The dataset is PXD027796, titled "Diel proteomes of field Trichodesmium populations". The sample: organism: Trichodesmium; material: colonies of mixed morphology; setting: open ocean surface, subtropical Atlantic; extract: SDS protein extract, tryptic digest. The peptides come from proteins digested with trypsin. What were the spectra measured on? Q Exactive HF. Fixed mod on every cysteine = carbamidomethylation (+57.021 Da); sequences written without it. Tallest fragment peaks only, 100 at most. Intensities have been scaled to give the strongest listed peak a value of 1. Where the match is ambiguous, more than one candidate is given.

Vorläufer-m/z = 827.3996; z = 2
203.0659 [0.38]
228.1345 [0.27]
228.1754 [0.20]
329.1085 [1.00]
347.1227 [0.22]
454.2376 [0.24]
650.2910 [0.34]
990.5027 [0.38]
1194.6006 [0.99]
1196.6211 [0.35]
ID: DSGSIGFINLTDETGK (confidence 0.90)
Modified residues: none | Mass error: -2.8 ppm | Share of listed intensity explained: 82% | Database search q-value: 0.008 | Residues whose order the peaks leave open: D1-S2, G3-S4, G6-F7, I8-L10, T11-K16
Explained peaks: y6 at 650.2910, y9 +INL at 990.5027, y11 +GF at 1194.6006, b2 +DS at 203.0659, b4 +GS at 347.1227, b4-H2O at 329.1085, internal-IN at 228.1345